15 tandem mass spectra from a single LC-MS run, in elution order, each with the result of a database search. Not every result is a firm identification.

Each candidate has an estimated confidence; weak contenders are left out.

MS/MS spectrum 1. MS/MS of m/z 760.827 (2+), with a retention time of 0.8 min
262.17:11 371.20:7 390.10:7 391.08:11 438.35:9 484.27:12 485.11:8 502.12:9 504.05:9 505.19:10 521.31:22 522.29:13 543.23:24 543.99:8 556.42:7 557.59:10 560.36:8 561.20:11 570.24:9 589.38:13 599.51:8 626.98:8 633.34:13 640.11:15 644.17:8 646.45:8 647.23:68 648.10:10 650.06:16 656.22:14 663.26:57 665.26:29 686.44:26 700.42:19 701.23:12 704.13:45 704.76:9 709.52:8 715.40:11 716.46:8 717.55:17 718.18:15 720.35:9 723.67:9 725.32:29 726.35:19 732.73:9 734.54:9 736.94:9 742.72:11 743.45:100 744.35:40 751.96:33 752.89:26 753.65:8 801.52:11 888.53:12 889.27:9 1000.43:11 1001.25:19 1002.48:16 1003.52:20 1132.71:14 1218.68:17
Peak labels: 751.96 [prec-18^2]; 686.44 [y6]; 1218.68 [y11]; 717.55 [y13^2]; 633.34 [b6]; 888.53 [y8]; 801.52 [y7]; 502.12 [b5-17 or y9^2]; 720.35 [b7]; 599.51 [y5]; 371.20 [y3]; 390.10 [b4]
Ranking:
1. SSQSENSDSEVHSK [high]
Species: Homo sapiens

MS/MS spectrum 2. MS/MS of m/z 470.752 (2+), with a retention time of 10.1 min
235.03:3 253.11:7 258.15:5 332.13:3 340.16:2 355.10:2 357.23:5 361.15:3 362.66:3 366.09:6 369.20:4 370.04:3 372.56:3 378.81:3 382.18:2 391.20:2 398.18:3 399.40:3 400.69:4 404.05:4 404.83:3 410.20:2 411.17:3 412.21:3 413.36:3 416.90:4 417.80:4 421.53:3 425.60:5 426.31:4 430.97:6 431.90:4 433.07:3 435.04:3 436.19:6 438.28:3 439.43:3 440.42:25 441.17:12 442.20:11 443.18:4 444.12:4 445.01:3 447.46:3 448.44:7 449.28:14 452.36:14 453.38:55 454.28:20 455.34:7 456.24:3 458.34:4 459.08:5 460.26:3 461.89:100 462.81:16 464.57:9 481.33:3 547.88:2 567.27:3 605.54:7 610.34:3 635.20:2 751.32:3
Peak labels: nothing assigned
Ranking: no peptide assigned

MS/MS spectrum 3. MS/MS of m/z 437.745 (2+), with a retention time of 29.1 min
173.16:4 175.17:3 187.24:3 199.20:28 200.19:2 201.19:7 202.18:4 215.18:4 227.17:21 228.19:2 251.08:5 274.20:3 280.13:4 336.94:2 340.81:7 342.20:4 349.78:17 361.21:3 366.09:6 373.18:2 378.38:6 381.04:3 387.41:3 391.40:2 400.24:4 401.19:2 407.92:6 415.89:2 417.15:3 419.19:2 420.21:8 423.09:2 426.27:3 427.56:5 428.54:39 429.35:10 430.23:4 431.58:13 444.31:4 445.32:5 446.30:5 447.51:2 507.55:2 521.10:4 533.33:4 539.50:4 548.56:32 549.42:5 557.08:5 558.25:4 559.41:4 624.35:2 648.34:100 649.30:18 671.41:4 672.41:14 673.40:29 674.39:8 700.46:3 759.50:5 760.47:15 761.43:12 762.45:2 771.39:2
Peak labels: 648.34 [y5]; 428.54 [prec-18^2]; 199.20 [a2]; 227.17 [b2]; 649.30 [y5 13C]; 672.41 [a6]; 533.33 [y4]; 342.20 [b3]; 700.46 [b6]; 175.17 [y1]; 274.20 [y2]; 373.18 [y3]
Ranking:
1. IIDC[+57.0215]VVR [fairly high]

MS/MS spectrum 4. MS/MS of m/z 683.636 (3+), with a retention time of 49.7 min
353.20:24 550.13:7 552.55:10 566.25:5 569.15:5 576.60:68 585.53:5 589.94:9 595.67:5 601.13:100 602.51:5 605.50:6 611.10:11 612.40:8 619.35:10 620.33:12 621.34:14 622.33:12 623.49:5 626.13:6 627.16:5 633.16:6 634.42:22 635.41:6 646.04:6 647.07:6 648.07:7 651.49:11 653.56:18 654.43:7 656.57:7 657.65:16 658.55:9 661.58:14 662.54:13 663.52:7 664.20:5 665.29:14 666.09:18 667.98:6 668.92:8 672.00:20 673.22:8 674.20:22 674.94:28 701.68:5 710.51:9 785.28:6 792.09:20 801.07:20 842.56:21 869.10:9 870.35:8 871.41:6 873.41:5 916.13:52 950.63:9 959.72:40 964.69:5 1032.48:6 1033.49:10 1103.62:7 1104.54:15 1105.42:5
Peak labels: 916.13 [y14^2]; 959.72 [y15^2]; 842.56 [y13^2]; 792.09 [y12^2]; 611.10 [y14^3]; 589.94 [y9^2]; 710.51 [y11^2]
Ranking:
1. MSFTYQIADC[+57.0215]NRDYHK [fairly high]
Species: Homo sapiens

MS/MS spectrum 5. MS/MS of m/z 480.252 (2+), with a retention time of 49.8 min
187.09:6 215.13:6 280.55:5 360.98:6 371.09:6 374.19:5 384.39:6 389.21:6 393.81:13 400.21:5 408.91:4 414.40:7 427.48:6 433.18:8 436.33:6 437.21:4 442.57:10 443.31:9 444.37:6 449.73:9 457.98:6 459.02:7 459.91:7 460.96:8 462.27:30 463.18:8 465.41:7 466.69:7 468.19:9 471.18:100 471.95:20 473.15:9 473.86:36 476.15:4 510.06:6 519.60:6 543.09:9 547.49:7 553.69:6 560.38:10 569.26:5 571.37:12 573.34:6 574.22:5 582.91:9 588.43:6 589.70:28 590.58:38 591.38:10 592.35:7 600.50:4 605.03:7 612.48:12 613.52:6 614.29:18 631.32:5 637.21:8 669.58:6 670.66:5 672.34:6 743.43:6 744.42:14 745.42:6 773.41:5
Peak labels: nothing assigned
Ranking: unassigned

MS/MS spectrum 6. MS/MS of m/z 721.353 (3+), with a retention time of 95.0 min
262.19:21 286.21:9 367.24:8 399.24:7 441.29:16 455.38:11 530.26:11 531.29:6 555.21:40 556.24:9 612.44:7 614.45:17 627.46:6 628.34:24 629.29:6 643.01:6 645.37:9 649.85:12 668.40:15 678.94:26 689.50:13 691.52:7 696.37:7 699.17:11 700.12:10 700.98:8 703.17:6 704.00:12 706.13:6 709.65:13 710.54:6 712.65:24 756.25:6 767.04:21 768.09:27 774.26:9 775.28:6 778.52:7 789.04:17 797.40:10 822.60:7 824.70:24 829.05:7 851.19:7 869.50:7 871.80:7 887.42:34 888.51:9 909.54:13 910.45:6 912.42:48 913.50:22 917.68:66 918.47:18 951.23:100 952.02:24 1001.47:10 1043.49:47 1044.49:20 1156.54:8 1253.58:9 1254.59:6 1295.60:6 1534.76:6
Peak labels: 951.23 [b18^2]; 917.68 [y16^2]; 768.09 [b14^2]; 678.94 [y18^3]; 628.34 [y6]; 824.70 [y15^2]; 262.19 [y2]; 767.04 [y14^2]; 909.54 [y9]; 649.85 [y17^3]; 455.38 [y9^2]; 699.17 [y7]; 1253.58 [b11]; 643.01 [y12^2]; 629.29 [y6 13C]; 1254.59 [b11 13C]; 910.45 [y9 13C]; 627.46 [b11^2]; 1534.76 [b14]
Ranking:
1. GASIWDTFTHHPLAPPGDSR [fairly high]
Species: Homo sapiens

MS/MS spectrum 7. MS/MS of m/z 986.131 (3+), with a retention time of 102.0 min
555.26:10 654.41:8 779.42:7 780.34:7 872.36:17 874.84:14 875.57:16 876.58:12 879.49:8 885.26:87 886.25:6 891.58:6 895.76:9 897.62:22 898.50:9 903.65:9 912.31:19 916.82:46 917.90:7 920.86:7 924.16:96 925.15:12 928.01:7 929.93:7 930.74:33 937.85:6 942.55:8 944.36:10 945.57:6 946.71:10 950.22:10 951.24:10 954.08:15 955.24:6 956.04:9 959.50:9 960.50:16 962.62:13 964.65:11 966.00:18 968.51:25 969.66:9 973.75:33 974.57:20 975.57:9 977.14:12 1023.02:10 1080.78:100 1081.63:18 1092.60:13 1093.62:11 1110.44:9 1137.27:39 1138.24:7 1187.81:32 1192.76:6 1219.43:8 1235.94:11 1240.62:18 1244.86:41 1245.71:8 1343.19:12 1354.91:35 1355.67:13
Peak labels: 1080.78 [y19^2]; 924.16 [y16^2]; 1244.86 [y22^2]; 1137.27 [y20^2]; 1354.91 [y24^2]; 973.75 [y17^2]; 1187.81 [y21^2]; 968.51 [y9-17]; 912.31 [b8]; 875.57 [y15^2]; 1092.60 [b10-18]; 1343.19 [b24^2]; 1093.62 [b10-18 13C]; 1023.02 [y18^2]; 951.24 [b16^2]; 555.26 [y5]; 1110.44 [b10]; 969.66 [y9-17 13C]; 903.65 [y24^3]; 1219.43 [y11]; 780.34 [b7-17]; 779.42 [b7-18]; 1192.76 [b21-18^2]
Ranking:
1. TFGYNTIDVVPTYEHYANSTQPGEPR [high]
Species: Homo sapiens

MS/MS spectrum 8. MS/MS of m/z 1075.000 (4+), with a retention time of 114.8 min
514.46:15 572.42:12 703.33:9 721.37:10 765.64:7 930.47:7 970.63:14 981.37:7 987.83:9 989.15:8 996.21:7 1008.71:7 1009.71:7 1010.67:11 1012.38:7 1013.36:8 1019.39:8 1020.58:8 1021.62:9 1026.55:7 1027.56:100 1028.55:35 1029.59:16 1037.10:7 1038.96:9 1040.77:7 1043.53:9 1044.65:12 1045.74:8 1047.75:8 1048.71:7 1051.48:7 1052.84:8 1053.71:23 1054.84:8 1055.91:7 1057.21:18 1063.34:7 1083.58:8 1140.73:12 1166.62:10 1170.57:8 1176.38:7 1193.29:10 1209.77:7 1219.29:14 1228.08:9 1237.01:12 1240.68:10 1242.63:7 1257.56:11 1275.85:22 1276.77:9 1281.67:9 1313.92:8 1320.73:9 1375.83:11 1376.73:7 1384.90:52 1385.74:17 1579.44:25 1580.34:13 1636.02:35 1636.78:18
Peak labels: 1027.56 [y10]; 1384.90 [b25^2]; 1636.02 [b29^2]; 1028.55 [y10 13C]; 1579.44 [b28^2]; 514.46 [y10^2]; 1140.73 [y11]; 1044.65 [y27^3]; 572.42 [y5]; 1375.83 [b25-18^2]; 721.37 [b8]; 1193.29 [y31^3]; 1166.62 [b12]; 1240.68 [b23^2]; 1320.73 [b24^2]; 703.33 [b8-18]; 1020.58 [b11-18]; 981.37 [b10]; 1009.71 [y10-18]; 765.64 [y14^2]; 1176.38 [b22^2]; 930.47 [y9]
Ranking:
1. YGSGVSGIPYGQPKQENDFNPDEC[+57.0215]QPYELPDGSVVINAR [fairly high]
Species: Homo sapiens

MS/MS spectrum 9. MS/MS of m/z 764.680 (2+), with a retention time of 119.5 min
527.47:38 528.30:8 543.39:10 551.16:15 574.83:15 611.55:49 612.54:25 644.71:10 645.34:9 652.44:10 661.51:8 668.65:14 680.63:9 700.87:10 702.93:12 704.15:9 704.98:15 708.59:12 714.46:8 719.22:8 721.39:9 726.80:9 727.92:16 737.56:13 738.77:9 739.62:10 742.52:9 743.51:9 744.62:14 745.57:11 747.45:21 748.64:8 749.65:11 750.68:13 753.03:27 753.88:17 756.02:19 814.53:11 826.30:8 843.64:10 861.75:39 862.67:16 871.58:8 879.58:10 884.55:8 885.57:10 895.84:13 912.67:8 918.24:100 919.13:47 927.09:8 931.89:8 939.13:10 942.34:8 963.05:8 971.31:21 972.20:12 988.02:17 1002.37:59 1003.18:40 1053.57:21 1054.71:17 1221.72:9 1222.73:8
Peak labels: nothing assigned
Ranking: no confident match

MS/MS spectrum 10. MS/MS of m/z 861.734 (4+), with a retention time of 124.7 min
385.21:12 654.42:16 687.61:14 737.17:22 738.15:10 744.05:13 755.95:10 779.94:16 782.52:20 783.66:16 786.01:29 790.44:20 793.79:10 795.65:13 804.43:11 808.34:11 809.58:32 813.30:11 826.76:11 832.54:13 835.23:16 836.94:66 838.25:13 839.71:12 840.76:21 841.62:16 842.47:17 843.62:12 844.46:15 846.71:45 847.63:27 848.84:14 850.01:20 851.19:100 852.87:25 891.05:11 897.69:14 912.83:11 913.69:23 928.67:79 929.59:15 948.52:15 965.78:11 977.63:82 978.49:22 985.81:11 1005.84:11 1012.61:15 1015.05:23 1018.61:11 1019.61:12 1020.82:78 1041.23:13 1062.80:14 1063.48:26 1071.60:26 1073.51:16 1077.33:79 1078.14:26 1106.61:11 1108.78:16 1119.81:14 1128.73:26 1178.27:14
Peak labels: nothing assigned
Ranking: unknown

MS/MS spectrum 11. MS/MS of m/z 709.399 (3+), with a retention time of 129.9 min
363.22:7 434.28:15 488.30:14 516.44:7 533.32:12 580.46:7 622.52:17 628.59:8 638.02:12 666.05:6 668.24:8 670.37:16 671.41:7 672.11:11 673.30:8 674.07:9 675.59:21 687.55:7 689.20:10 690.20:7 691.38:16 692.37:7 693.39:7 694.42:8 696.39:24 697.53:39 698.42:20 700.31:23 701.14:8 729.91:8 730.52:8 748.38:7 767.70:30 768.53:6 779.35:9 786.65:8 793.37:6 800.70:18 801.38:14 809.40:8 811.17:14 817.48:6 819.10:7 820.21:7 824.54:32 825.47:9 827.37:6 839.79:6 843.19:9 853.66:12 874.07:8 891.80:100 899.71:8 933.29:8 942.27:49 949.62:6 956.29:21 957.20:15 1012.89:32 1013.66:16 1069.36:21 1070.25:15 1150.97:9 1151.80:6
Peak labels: 891.80 [y16^2]; 942.27 [y17^2]; 700.31 [y6]; 811.17 [b15-18^2]; 488.30 [y4]; 843.19 [y15^2]; 628.59 [y17^3]; 933.29 [b17^2 or y17-18^2]; 786.65 [y14^2]; 668.24 [b6]; 729.91 [y13^2]; 701.14 [y6 13C]; 820.21 [b15^2]; 516.44 [y9^2]; 580.46 [y10^2]; 949.62 [b9-18]
Ranking:
1. DQTPLILSVKPSFLVPESR [fairly high]
Species: Homo sapiens

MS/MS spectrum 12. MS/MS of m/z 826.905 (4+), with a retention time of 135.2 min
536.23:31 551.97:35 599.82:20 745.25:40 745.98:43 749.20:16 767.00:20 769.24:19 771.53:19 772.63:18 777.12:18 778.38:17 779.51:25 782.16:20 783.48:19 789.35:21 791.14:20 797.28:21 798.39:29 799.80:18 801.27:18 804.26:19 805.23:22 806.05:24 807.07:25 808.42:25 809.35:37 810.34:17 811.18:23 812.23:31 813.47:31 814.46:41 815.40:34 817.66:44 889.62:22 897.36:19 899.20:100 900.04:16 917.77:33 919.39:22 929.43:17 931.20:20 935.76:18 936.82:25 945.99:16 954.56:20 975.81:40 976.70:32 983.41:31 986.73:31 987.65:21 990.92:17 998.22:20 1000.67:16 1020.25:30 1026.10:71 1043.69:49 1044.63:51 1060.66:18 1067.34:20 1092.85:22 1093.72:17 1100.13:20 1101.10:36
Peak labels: nothing assigned
Ranking: no confident match

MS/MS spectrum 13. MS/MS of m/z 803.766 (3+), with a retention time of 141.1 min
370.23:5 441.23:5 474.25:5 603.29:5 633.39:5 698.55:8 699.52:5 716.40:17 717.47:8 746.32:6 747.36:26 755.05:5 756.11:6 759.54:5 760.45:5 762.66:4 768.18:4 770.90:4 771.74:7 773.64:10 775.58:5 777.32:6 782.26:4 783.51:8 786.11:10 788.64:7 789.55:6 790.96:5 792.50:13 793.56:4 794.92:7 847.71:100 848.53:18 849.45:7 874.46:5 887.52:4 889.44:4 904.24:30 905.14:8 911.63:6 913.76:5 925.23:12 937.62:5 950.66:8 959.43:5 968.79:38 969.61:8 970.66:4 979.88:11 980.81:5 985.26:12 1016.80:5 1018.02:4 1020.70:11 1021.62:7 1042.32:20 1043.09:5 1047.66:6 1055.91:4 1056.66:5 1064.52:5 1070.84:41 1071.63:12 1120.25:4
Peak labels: 847.71 [y15^2]; 1070.84 [y19^2]; 968.79 [y17^2]; 904.24 [y16^2]; 747.36 [y20^3]; 1042.32 [y18^2]; 716.40 [b7]; 717.47 [b7 13C]; 474.25 [b5]; 603.29 [b6]; 775.58 [y6]; 1120.25 [y20^2]
Ranking:
1. GLVGFEIPSIPTSAQHVWLETK [fairly high]
Species: Homo sapiens

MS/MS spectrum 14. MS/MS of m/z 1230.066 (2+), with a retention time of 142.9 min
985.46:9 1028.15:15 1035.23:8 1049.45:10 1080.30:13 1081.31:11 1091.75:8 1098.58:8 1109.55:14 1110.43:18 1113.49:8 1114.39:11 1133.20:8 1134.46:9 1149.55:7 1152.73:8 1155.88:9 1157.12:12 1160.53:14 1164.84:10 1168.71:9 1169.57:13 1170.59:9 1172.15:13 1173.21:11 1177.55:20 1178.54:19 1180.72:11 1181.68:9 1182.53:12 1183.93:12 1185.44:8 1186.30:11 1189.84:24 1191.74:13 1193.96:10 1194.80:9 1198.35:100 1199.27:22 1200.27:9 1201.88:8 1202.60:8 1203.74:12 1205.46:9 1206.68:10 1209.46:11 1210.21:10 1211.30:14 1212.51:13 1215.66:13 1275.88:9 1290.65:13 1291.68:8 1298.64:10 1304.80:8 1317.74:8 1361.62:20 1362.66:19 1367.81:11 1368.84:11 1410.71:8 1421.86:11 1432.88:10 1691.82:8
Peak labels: 1177.55 [y9]; 1361.62 [y11]; 1362.66 [y11 13C]; 1160.53 [y9-17]; 1169.57 [b10]; 1290.65 [y10]; 1049.45 [y8]; 985.46 [b8]; 1170.59 [b10 13C]; 1091.75 [y18^2]; 1291.68 [y10 13C]; 1035.23 [y17^2]; 1410.71 [b12]; 1098.58 [b9]
Ranking:
1. NYISQYSEIAIQMM[+15.9949]MHMQPK [very low]
2. NYISQYSEIAIQMMM[+15.9949]HMQPK [very low]
3. NYISQYSEIAIQMMMHM[+15.9949]QPK [very low]
4. NYISQYSEIAIQM[+15.9949]MMHMQPK [very low]
Species: Homo sapiens

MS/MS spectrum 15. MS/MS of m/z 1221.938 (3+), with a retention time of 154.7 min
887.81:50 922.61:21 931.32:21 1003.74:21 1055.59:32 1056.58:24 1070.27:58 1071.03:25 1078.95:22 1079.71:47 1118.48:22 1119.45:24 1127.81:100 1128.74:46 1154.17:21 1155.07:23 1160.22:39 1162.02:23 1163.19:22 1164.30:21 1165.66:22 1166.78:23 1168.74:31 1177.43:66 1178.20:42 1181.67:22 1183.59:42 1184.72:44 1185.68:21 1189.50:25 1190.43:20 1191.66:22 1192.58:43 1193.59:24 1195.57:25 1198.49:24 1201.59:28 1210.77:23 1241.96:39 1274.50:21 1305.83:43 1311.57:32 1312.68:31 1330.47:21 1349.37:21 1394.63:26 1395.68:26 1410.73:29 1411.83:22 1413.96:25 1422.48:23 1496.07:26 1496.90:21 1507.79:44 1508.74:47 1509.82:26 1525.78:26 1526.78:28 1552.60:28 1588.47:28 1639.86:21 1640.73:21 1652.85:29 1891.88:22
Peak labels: 1127.81 [b20^2]; 1177.43 [b21^2]; 1070.27 [b19^2]; 887.81 [b16^2]; 1508.74 [y13-17]; 1507.79 [b14]; 1192.58 [y20^2]; 1183.59 [y10]; 1055.59 [y9]; 1311.57 [y11]; 1312.68 [y11 13C]; 1410.73 [y12]; 1526.78 [y13 13C]; 1525.78 [y13]; 1395.68 [b13 13C]; 1509.82 [y13-17 13C]; 1394.63 [b13]; 1056.58 [y9 13C]; 1422.48 [b25^2]; 1078.95 [y18^2]; 1118.48 [b11 or b20-18^2]; 1411.83 [y12 13C]
Ranking:
1. VNGGYSGLRDVYLLHESYDDVQQSFFLAETLK [fairly high]
Species: Homo sapiens

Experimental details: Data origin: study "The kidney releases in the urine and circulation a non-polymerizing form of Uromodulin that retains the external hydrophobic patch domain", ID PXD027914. The material is from Homo sapiens. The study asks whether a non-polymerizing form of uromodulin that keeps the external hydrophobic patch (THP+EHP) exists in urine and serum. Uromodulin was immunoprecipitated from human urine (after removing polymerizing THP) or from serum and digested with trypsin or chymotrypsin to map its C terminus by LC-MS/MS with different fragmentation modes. The sample: method: Orbitrap Fusion Lumos, trypsin digest, CID. The peptides result from digestion with trypsin. Fragmentation technique: CID. Expect fragment mass errors of up to 0.5 m/z.